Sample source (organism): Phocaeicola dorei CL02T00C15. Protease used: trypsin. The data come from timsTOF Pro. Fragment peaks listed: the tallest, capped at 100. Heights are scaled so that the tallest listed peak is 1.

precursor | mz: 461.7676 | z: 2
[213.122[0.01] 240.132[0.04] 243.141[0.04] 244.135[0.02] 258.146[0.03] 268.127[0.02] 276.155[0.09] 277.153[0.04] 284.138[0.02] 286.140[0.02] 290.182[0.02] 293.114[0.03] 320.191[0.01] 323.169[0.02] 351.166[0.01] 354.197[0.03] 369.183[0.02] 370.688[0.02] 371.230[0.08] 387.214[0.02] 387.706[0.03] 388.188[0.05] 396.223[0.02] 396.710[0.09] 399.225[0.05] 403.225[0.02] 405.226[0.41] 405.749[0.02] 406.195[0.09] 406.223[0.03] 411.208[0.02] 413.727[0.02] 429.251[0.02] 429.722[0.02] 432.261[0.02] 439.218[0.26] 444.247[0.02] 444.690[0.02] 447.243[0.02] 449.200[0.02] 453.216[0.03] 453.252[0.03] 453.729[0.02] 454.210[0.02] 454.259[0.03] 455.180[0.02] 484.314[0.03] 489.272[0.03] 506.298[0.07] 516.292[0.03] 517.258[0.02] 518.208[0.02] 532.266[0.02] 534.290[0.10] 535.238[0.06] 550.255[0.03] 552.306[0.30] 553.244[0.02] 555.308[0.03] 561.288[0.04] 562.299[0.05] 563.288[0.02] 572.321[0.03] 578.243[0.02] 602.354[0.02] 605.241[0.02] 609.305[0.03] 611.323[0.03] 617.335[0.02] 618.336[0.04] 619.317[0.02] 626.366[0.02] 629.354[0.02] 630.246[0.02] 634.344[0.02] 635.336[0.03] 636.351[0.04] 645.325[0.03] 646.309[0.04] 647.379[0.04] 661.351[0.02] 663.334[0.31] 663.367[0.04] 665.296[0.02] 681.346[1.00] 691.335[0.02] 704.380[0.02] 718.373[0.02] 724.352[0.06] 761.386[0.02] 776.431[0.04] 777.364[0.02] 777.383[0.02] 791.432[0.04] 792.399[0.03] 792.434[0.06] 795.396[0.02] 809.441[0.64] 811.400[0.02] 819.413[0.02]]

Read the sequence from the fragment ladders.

Given a precursor m/z of 461.7676 and a charge of 2+, the neutral mass equals 921.521 Da.

Reading from the C-terminal end, the y series starts at water plus a proton (19.018):
y2 276.155: +257.137 = a mass that would fit E + K, or R + T
y3 439.218: +163.063 = Y
y4 552.306: +113.088 = L/I
y5 681.346: +129.040 = E
y6 809.441: +128.095 = K
Beyond the last y ion, up to the whole peptide (MH+): 113.09 = L/I

From the N-terminus, the b series, with one proton (1.007) as its origin:
b ion 371.230: +370.223 = a stretch of undetermined residues
b ion 484.314: +113.084 = L/I
b ion 647.379: +163.065 = Y
b ion 776.431: +129.052 = E
Step from the final b ion to the whole peptide (MH+ - H2O): 128.09 = K

Answer: the peptide is IKELYEK, with calculated mass 921.517 Da. The masses do not tell L from I, so that choice is not read from the ladders.

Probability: 99%
Ion assignments:
ion	m/z
y5+	681.346
y6+	809.441
y6++	405.226
y5-H2O+	663.334
y4+	552.306
y3+	439.218
y4-H2O+	534.290
ELY internal	406.195
y6-NH3++	396.710
y2+	276.155
b3+	371.230
ELYE internal	535.238
ELY-H2O internal	388.188
b5+	647.379
y6-H2O+	791.432
LY internal	277.153
b6+	776.431
YE internal	293.114
y2-H2O+	258.146
precursor-NH3++	453.252
b3-NH3+	354.197
b4+	484.314
y6-H2O++	396.223